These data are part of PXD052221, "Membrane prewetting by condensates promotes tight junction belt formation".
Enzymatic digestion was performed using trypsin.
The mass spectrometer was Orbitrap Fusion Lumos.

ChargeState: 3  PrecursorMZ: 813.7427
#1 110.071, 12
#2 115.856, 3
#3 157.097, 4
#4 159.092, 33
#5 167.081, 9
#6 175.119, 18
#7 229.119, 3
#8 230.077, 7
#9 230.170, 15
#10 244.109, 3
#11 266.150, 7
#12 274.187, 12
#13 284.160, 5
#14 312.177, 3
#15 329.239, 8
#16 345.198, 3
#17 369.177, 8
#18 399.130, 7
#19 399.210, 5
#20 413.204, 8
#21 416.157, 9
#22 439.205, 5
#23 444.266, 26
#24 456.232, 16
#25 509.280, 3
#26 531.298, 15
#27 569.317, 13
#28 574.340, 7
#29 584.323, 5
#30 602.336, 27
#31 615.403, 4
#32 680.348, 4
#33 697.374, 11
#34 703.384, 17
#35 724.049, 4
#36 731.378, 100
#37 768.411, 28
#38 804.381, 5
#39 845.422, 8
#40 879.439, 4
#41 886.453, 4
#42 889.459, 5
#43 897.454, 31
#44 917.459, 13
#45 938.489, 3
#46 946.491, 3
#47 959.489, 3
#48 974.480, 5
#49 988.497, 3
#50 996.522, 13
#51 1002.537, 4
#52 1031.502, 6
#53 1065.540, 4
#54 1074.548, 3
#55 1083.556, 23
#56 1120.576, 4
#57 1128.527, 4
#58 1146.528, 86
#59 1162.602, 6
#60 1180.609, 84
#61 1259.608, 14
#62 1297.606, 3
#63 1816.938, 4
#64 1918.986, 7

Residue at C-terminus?
R = arginine.

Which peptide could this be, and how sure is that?
1) (+229.16)-VDSAEWGGDLPSVEAQLGSHR	high

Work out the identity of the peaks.
H immonium	110.07
W immonium	159.09
y1	175.12
internal DL	229.12
internal GGD	230.08
intact tag	230.17
internal WG	244.11
internal PSV-H2O	266.15
internal PSV	284.16
y2	312.18
b1	329.24
y3	399.21
internal DLPS	413.20
internal WGGD	416.16
y4-NH3	439.21
b2	444.27
y4	456.23
b3	531.30
y5	569.32
a4	574.34
b4-H2O	584.32
b4	602.34
y6-NH3	680.35
y6	697.37
a5	703.38
b5	731.38
y7	768.41
y8-H2O	879.44
a6	889.46
y8	897.45
b6	917.46
b7	974.48
y9	996.52
b8	1031.50
y10-H2O	1065.54
y10	1083.56
b9-H2O	1128.53
b9	1146.53
y11-H2O	1162.60
y11	1180.61
b10	1259.61

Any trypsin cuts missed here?
None.

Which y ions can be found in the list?
y1, y2, y3, y4, y5, y6, y7, y8, y9, y10 and y11.

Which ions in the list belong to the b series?
b1, b2, b3, b4, b5, b6, b7, b8, b9 and b10.

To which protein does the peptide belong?
Plectin (PLEC, A0A8I3N0L9), residues 618 to 638.